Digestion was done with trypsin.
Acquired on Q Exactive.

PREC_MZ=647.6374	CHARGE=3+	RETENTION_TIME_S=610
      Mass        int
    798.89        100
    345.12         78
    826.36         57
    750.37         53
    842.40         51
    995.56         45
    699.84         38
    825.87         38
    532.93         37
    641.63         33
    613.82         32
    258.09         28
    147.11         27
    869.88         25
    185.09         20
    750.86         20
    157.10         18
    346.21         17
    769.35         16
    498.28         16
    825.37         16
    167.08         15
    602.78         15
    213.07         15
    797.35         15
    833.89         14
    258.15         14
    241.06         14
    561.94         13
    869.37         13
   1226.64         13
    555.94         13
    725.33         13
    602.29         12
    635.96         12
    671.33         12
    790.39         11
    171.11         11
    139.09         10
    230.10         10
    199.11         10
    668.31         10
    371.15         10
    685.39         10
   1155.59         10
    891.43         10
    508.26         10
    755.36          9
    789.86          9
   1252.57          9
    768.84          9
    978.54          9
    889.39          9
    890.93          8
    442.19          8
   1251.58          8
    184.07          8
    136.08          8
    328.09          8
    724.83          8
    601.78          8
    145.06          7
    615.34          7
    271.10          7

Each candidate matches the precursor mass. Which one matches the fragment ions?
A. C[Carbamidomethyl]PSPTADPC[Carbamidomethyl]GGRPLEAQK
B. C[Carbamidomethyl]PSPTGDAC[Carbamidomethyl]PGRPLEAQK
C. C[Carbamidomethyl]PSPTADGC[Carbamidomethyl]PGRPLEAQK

C[Carbamidomethyl]PSPTGDAC[Carbamidomethyl]PGRPLEAQK (B).

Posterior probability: 99%
Fragment assignments: 798.89 y15++, 345.12 b3+, 750.37 y14++, 842.40 y16++, 995.56 y9+, 699.84 y13++, 532.93 y15+++, 641.63 parent-H2O+++, 613.82 y11++, 258.09 b2+, 147.11 y1+, 185.09 int(PS), 157.10 int(PS-CO), 346.21 y3+, 498.28 y9++, 167.08 int(PS-H2O), 833.89 y16-NH3++, 258.15 y2-NH3+, 561.94 y16+++, 671.33 y12++, 171.11 int(PT-CO), 230.10 a2+, 199.11 int(PT), 371.15 int(PTGD), 685.39 y6+, 1155.59 y10+, 891.43 y17++ isotope, 978.54 y9-NH3+, 889.39 b17-NH3++, 890.93 y17++, 442.19 int(PTGDA)